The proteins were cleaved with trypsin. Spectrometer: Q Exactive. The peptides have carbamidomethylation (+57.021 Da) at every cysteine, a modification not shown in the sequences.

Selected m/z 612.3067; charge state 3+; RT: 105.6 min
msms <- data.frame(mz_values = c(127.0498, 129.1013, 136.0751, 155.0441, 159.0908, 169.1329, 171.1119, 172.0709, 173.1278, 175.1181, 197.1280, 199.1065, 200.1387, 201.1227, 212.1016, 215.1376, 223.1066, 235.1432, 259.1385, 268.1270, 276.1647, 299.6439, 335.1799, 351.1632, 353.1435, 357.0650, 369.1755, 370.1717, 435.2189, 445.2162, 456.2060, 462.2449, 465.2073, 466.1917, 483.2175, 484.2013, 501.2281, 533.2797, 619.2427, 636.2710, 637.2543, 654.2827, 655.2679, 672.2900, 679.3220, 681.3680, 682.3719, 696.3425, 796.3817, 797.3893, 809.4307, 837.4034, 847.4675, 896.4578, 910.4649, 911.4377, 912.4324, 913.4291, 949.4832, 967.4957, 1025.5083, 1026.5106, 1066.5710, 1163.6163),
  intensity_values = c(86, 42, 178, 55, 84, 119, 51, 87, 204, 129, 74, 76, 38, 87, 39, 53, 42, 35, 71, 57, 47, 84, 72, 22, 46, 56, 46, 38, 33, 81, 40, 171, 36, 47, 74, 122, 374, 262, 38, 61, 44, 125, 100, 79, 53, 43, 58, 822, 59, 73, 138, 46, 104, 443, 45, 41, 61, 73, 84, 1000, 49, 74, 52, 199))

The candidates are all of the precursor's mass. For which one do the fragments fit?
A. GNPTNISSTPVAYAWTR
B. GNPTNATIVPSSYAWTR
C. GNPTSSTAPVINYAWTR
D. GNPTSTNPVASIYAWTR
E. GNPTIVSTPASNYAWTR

D = GNPTSTNPVASIYAWTR. Matched b and y ions by option: 7 for A, 7 for B, 9 for C, 13 for D and 8 for E.

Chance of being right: 0.99
Fragment matches: 967.50 is y8 | 696.34 is y5 | 896.46 is y7 | 501.23 is int. PTSTN | 533.28 is y4 | 173.13 is int. SI-CO | 1163.62 is y10 | 136.08 is immonium Y | 462.24 is y3 | 809.43 is y6 | 175.12 is y1 | 654.28 is b7-H2O | 169.13 is int. PV-CO | 655.27 is b7-NH3 | 201.12 is int. SI | 172.07 is b2 | 159.09 is immonium W | 949.48 is y8-H2O | 445.22 is y3-NH3 | 672.29 is b7 | 199.11 is int. PT | 197.13 is int. PV | 259.14 is y2-NH3 | 155.04 is b2-NH3 | 679.32 is y5-NH3 | 1066.57 is y9 | 171.11 is int. VA | 276.16 is y2 | 353.14 is b4-NH3 | 212.10 is int. NP | 370.17 is b4 | 435.22 is int. ASIY